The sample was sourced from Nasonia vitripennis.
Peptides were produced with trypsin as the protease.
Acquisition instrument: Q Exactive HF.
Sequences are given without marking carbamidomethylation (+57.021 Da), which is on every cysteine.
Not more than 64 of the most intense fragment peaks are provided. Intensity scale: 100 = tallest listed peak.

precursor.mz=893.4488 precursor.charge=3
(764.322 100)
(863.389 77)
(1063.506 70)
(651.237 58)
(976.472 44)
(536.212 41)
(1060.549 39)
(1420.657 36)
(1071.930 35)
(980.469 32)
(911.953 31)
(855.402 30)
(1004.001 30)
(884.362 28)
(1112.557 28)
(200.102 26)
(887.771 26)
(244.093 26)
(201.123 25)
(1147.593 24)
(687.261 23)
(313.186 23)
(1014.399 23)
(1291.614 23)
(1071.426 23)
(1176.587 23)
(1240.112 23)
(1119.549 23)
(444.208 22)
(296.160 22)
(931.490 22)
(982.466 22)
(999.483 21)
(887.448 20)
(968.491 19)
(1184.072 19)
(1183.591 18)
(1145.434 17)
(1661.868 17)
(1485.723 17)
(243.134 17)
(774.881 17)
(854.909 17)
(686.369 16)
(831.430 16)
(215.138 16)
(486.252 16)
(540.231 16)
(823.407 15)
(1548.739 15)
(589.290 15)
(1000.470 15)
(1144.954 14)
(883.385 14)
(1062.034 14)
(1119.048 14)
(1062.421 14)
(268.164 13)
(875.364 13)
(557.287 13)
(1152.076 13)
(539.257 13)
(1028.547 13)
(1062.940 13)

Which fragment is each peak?
b2 at 200.10, internal-TV at 201.12, internal-IT at 215.14, internal-LE at 243.13, b3-17 at 296.16, b3 at 313.19, internal-LKED at 486.25, y4 at 536.21, b5-17 at 540.23, y5 at 651.24, b6-17 at 687.26, y6 at 764.32, y13(2+) at 774.88, y7 at 863.39, p-18(3+) at 887.45, p-17(3+) at 887.77, y8 at 976.47, b9-18 at 999.48, b9-17 at 1000.47, y9 at 1063.51, b10-18 at 1112.56, y19(2+) at 1119.05, y19(2+) isotope at 1119.55, b20(2+) at 1152.08, y10 at 1176.59, y21(2+) at 1240.11, y11 at 1291.61, y12 at 1420.66, y13 at 1548.74

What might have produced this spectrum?
  QALEDM[+15.9949]ITVLKEDLSLVLDCNDK [0.99]

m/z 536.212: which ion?
The identity of the m/z 536.212 peak is y4: the last 4 residues (CNDK), charge 1+.

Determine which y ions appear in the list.
y4, y5, y6, y7, y8, y9, y10, y11, y12, y13, y19 and y21.

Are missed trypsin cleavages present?
1, on the C-terminal side of K11.

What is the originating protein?
T-complex protein 1 subunit gamma (A0A7M6UMW5), residues 130 to 152.